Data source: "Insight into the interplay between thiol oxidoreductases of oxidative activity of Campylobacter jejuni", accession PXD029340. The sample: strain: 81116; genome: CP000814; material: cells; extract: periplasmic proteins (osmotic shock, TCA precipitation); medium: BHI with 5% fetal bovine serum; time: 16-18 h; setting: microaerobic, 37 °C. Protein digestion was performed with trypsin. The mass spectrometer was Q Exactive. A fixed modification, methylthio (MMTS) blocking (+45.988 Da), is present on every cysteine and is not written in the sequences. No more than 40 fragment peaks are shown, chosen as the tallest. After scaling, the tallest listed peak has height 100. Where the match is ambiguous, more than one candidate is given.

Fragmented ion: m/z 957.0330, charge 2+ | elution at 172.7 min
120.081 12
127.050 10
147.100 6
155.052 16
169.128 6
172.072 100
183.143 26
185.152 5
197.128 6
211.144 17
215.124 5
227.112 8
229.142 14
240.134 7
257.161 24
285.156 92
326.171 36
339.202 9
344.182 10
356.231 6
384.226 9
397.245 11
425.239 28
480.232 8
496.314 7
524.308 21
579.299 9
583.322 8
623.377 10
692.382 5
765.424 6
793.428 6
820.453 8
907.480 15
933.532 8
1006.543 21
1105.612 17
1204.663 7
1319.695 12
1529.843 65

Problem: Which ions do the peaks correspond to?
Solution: 480.232 (y4+); 579.299 (y5+); 692.382 (y6+); 793.428 (y7+); 907.480 (y8+); 1006.543 (y9+); 1105.612 (y10+); 1319.695 (y12+); 1529.843 (y14+); 765.424 (y14++); 172.072 (b2+); 285.156 (b3+); 384.226 (b4+); 257.161 (a3+); 356.231 (a4+); 197.128 (int VP); 211.144 (int PL); 326.171 (int PLD); 425.239 (int VPLD); 524.308 (int PLDVV); 623.377 (int PLDVVV)

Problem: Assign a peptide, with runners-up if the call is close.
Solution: GNLVPLDVVVNTIVCALK (confidence 99%)

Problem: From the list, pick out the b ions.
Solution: b2, b3 and b4.

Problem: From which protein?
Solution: Adenylate kinase (adk, A8FL60), residues 60 to 77.

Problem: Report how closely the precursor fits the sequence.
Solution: The expected m/z is 957.0336, making the error -0.6 ppm.

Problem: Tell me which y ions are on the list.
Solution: y4, y5, y6, y7, y8, y9, y10, y12 and y14.